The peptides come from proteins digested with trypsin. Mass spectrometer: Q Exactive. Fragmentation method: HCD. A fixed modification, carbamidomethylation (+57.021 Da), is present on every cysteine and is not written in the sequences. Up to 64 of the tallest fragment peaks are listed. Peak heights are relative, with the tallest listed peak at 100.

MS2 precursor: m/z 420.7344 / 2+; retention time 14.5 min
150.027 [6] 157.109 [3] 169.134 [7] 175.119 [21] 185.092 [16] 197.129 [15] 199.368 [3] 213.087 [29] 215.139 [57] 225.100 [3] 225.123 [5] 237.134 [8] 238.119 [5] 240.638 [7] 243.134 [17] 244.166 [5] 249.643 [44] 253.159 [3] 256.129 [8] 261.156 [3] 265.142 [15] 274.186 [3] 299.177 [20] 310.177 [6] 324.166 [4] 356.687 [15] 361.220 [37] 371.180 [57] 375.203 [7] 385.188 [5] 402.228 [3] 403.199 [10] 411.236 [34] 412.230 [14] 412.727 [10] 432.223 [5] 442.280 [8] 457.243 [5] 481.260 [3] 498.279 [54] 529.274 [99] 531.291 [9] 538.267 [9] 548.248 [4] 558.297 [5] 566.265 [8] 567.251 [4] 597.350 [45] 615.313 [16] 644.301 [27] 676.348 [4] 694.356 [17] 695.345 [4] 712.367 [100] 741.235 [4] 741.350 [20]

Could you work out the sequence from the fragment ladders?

The precursor m/z of 420.7344 at charge 2+ translates to a neutral mass of 839.454 Da.

Here is the y series, read from the C-terminus and starting from water plus a proton (19.018):
y2 310.177: +291.159 = tentatively K + Y, order unknown
y3 457.243: +147.066 = F
y4 558.297: +101.054 = T
y5 615.313: +57.016 = G
y6 712.367: +97.054 = P
Going from the last y ion to the whole peptide (MH+): 128.09 = K

b ions: N-terminus first, starting mass one proton (1.007):
b 531.291: +530.284 = residues not identified by this step
b 694.356: +163.065 = Y
Whole peptide (MH+, less water) minus the last b ion: 128.09 = K

Assigned peptide KPGTFYK, theoretical mass 839.454 Da.

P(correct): 99%
Matched peaks:
- y2, 310.177
- y3, 457.243
- y4, 558.297
- y5, 615.313
- y6, 712.367
- y6²⁺, 356.687
- b5, 531.291
- b6, 694.356
- y6-NH3, 695.345
- b6-H2O, 676.348
Apparently also in the isolation window: VPDPQER [z=2] - y1 175.119, b2 197.129, y3 432.223, y4 529.274, y5 644.301, y6 741.350